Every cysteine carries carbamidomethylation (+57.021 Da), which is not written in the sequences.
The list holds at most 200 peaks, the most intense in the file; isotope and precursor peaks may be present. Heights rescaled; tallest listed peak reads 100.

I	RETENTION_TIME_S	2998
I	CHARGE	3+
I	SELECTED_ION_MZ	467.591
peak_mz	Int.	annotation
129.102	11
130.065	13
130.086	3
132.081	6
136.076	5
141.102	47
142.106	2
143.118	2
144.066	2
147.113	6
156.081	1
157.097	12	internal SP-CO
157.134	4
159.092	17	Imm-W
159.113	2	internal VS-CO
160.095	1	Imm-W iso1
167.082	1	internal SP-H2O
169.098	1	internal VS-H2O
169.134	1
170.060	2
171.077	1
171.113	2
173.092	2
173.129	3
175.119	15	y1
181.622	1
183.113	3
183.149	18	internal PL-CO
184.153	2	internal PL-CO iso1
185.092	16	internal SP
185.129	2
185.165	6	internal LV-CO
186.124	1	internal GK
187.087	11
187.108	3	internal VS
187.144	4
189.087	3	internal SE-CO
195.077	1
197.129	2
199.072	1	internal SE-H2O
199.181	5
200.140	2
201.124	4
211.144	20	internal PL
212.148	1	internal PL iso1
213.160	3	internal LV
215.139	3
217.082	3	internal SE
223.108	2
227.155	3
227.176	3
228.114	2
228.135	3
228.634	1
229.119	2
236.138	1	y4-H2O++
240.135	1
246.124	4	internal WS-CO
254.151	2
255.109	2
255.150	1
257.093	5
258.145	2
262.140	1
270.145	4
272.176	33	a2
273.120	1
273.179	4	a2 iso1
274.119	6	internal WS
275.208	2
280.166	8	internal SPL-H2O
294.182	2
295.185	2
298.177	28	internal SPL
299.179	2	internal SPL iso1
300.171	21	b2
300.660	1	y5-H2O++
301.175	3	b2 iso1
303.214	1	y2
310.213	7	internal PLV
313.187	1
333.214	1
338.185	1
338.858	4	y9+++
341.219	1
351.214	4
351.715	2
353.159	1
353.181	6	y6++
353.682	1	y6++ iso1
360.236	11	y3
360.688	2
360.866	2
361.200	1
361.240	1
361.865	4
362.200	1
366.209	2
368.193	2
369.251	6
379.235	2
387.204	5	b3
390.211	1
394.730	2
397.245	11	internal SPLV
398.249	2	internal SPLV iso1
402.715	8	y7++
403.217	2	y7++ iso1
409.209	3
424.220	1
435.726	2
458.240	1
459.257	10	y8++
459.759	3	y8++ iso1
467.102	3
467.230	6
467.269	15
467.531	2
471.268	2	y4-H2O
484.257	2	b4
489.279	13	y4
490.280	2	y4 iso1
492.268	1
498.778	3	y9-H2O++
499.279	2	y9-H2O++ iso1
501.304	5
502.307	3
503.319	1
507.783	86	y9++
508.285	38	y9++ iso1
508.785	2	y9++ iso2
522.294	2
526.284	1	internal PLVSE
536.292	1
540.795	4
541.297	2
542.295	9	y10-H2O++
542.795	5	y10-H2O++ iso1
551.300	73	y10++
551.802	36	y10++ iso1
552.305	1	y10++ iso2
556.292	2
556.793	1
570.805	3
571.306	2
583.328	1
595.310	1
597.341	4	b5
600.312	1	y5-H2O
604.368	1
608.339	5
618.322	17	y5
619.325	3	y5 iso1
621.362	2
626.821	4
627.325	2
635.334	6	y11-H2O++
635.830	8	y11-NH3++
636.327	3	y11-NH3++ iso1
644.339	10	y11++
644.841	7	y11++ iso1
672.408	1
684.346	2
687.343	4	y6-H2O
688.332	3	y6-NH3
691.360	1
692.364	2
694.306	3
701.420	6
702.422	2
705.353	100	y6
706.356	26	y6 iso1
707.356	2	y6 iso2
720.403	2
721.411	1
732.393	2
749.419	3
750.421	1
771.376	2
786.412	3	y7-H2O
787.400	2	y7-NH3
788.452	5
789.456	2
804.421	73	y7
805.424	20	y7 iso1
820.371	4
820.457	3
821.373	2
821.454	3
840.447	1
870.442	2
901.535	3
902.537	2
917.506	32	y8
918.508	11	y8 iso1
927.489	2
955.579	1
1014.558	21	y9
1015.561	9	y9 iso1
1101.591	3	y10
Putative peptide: IWSPLVSEEGKR
Match confidence: 0.99
Next best: nothing close
PTMs: none
Elemental formula: C63H101N17O19
Cleavages seen: 11 of 11
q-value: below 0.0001
Residues the ladder does not order: none

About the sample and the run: Organism: Cricetulus griseus. The sample: strain: CHO-K1GS (non-antibody producing); material: cell pellet; medium: CD FortiCHO with 4 mM L-glutamine; treatment: cycloheximide before harvest; dose: 100 µg/ml for 5 min; time: 96 h (exponential phase). Digestion was done with trypsin. Tandem mass spectra were obtained on Orbitrap Eclipse by means of HCD fragmentation.